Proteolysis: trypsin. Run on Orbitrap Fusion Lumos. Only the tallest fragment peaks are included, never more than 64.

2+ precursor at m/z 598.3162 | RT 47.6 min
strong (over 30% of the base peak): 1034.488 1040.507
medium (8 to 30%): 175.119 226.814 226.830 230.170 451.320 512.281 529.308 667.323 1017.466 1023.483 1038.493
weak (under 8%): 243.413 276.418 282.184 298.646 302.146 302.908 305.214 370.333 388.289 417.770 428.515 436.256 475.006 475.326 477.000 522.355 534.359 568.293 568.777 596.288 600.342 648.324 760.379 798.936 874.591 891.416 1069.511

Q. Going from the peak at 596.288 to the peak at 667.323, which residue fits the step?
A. The residue matching the gap of 71.035 is alanine (A), residue mass 71.037.

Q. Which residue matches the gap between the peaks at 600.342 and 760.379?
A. Gap: 160.037 | Match: cysteine (C) with carbamidomethylation | Residue mass: 160.031

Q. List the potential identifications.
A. [TMTpro]-MC[Carbamidomethyl]APLGSR (confidence 98%)

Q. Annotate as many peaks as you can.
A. [(175.12, "y1"), (302.15, "y3-NH3"), (305.21, "cleaved tag"), (436.26, "b1"), (512.28, "y5-NH3"), (529.31, "y5"), (568.29, "a2"), (596.29, "b2"), (600.34, "y6"), (667.32, "b3"), (760.38, "y7")]

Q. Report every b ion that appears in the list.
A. b1, b2 and b3.